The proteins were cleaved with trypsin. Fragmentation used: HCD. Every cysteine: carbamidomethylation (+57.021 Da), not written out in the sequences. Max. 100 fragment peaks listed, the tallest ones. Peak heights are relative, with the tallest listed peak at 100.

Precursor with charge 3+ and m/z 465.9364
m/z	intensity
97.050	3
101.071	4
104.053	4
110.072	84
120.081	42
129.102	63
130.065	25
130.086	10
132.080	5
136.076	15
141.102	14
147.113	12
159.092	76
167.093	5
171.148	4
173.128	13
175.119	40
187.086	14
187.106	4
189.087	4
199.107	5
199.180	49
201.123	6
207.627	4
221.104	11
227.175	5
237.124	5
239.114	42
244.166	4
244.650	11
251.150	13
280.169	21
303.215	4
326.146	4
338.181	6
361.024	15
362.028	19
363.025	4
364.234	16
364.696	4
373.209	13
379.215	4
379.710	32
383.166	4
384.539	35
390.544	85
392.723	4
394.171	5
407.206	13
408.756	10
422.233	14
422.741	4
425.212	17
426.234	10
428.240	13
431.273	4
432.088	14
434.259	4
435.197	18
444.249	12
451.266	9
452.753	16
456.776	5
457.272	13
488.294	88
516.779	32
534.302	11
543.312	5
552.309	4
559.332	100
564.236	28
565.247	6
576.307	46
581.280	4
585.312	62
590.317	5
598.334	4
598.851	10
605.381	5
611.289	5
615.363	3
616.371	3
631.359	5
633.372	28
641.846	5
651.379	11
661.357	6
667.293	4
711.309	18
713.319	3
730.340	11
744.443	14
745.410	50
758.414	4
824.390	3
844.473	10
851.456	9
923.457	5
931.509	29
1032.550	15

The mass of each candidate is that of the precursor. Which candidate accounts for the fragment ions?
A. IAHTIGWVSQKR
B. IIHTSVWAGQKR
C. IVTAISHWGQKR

Answer: B (IIHTSVWAGQKR). Matching b and y ions: 4 for A, 20 for B and 6 for C.

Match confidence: 99%
Peak identities: y1 175.119; y2 303.215; y3 431.273; y4 488.294; y4++ 244.650; y5 559.332; y5++ 280.169; y6 745.410; y6++ 373.209; y7 844.473; y7++ 422.741; y8 931.509; y9 1032.550; y9++ 516.779; y10++ 585.312; y10+++ 390.544; y11++ 641.846; y11+++ 428.240; b2 227.175; b3 364.234; b5 552.309; b6 651.379; y3-NH3++ 207.627; y6-NH3++ 364.696; y10-H2O++ 576.307; b5-H2O 534.302; b6-H2O 633.372; a2 199.180; internal SV 187.106; internal TS 189.087; internal HT-H2O 221.104; internal HT 239.114; internal IH 251.150; internal HTS 326.146; internal HTSV 425.212; imm. Q 101.071; imm. H 110.072; imm. W 159.092